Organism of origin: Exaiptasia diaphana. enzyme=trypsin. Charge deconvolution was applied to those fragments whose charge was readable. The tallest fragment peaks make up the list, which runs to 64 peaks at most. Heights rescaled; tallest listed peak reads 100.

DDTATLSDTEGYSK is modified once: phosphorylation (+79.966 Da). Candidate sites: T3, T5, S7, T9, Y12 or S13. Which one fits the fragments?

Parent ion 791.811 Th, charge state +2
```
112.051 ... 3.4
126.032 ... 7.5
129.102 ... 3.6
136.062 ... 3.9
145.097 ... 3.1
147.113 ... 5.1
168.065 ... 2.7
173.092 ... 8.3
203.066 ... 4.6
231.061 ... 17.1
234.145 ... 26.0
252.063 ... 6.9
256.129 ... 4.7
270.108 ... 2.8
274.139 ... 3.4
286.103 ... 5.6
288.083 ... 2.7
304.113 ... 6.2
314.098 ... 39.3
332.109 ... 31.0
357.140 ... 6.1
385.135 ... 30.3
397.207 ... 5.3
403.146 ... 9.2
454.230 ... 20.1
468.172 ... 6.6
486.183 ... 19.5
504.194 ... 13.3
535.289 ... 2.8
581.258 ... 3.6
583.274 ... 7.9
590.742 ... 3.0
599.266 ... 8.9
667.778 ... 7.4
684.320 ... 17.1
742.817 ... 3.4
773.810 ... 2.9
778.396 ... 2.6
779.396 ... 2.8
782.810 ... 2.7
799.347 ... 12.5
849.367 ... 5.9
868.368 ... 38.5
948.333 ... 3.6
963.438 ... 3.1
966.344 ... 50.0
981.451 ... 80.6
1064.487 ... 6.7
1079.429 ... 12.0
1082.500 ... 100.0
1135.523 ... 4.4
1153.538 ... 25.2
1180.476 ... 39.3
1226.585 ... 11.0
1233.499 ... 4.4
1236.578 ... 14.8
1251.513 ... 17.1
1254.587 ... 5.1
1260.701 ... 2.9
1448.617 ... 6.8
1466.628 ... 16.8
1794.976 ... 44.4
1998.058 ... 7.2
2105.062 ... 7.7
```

Position of the modification: S7. Written out: DDTATLS[Phospho]DTEGYSK. S7, not T5, is consistent with b5 at 504.194, y8 at 966.344 and y9 at 1079.429. Supporting ion data: y6 at 684.320 and y7 at 799.347. Fit: S7, not T9. The site that agrees with b3 at 332.109, y8 at 966.344 and y10 at 1180.476 is S7 and not T3.

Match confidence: 99%
Fragment annotation: y1 (147.113), y2 (234.145), y3 (397.207), y4 (454.230), y5 (583.274), y6 (684.320), y7 (799.347), y8 (966.344), y9 (1079.429), y10 (1180.476), y10^2 (590.742), y11 (1251.513), b2 (231.061), b3 (332.109), b4 (403.146), b5 (504.194), y1-H2O (129.102), y8-H3PO4 (868.368), y8-H2O (948.333), y9-H3PO4 (981.451), y10-H3PO4 (1082.500), y11-H3PO4 (1153.538), y11-H2O (1233.499), y12-H3PO4 (1254.587), y12-H2O^2 (667.778), b3-H2O (314.098), b4-H2O (385.135), b5-H2O (486.183), b6-H2O (599.266), a2 (203.066), a3 (304.113), p-H3PO4^2 (742.817), p-H2O^2 (782.810), internal-TA-CO (145.097), internal-TA (173.092), internal-TAT-H2O (256.129), internal-TAT (274.139)